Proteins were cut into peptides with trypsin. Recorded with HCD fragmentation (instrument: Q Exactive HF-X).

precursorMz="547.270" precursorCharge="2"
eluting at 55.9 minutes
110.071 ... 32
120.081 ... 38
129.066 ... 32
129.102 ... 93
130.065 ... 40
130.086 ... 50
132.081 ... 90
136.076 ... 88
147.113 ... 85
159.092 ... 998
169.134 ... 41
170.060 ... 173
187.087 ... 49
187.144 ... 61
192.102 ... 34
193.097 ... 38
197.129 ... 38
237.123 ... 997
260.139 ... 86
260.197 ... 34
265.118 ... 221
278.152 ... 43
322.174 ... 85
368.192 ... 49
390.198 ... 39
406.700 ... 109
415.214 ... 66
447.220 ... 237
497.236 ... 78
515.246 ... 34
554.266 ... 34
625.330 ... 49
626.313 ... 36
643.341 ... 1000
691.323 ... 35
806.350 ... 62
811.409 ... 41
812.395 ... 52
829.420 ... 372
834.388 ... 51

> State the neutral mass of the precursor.
Take the m/z, subtract 1.00728, multiply what remains by 2, and you get 1092.525 Da.

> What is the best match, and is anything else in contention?
TYWPVGNEK - near certain, 99%

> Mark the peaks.
| m/z | ion |
|---|---|
| 643.341 | y6 |
| 159.092 | imm. W |
| 237.123 | a2 |
| 829.420 | y7 |
| 447.220 | y4 |
| 265.118 | b2 |
| 406.700 | y7-NH3++ |
| 129.102 | y1-H2O |
| 136.076 | imm. Y |
| 322.174 | y6++ |
| 147.113 | y1 |
| 497.236 | internal-PVGNE |
| 415.214 | y7++ |
| 812.395 | y7-NH3 |
| 130.086 | y1-NH3 |
| 625.330 | y6-H2O |
| 368.192 | internal-PVGN |
| 811.409 | y7-H2O |
| 169.134 | internal-PV-CO |
| 390.198 | y3 |
| 197.129 | internal-PV |
| 626.313 | y6-NH3 |

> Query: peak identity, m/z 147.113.
The signal at m/z 147.113 corresponds to y1, namely the last residue (K), charge 1+.

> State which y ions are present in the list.
y1, y3, y4, y6 and y7.